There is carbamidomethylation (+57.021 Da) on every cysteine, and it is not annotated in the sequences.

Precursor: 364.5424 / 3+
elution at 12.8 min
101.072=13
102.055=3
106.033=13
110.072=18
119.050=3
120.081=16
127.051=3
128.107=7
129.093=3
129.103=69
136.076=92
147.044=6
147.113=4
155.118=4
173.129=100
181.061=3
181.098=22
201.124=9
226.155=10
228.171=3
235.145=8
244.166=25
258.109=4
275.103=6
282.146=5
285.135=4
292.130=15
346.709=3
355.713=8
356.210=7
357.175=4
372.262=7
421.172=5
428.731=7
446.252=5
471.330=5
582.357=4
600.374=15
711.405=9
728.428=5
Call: TVYQEVKPK [99%]
Formula: C50H82N12O15; Calculated mass: 1090.6023 Da; Precursor error: +2.8 ppm; Intensity explained: 76%; Source protein: Uncharacterized protein si:ch1073-126c3.2 (si:ch1073-126c3.2, A0A1S3SDM0); Protein positions: 88-96; Taxon: Salmo salar
Peaks accounted for:
Q immonium	101.07
E immonium	102.06
y1-H2O	129.10
Y immonium	136.08
y1	147.11
a2	173.13
b2	201.12
y2-H2O	226.16
internal-VK	228.17
y2	244.17
internal-QE	258.11
internal-YQ	292.13
y6-H2O^2	355.71
y6-NH3^2	356.21
internal-QEV	357.18
y3	372.26
internal-YQE	421.17
y7^2	446.25
y4	471.33
y5-H2O	582.36
y5	600.37
y6-NH3	711.41
y6	728.43

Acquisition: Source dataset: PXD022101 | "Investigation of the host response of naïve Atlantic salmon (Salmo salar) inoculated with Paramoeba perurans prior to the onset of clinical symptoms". Origin (species): Salmo salar. Conditions of this sample: material: blood serum. Protein cleavage by trypsin. Fragmentation by HCD; spectra measured on Q Exactive.